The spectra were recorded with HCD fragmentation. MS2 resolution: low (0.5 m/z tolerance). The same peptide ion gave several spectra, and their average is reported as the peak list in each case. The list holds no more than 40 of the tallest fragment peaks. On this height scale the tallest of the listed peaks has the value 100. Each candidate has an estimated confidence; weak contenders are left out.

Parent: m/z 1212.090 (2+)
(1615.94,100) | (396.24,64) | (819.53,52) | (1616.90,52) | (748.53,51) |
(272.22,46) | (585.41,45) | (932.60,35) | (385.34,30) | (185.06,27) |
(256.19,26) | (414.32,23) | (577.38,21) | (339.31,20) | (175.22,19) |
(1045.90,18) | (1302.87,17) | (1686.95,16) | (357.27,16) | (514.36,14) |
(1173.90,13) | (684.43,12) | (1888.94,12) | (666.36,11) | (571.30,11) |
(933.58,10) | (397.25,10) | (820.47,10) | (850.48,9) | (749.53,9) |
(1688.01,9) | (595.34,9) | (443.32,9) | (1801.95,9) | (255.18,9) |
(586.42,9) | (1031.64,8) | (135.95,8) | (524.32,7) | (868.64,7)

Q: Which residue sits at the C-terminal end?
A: R = arginine.

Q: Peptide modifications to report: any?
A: No, there is none to report.

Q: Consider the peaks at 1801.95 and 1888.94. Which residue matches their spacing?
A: It works out to 86.99, which fits serine (S) (residue mass 87.03).

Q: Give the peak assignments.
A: 175.22 = y1, 255.18 = y2-NH3, 272.22 = y2, 385.34 = y3, 514.36 = y4, 585.41 = y5, 586.42 = y5 13C, 748.53 = y6, 749.53 = y6 13C, 819.53 = y7, 820.47 = y7 13C, 932.60 = y8, 933.58 = y8 13C, 1173.90 = y10, 1302.87 = y11, 1615.94 = y14, 1616.90 = y14 13C, 1686.95 = y15, 1688.01 = y15 13C, 1801.95 = y16, 1888.94 = y17

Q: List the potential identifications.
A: AAATGYSDAPTDEQLLAYAELPR (prob. 99%)

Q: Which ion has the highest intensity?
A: m/z 1615.94: y14, the last 14 residues (PTDEQLLAYAELPR), charge 1+.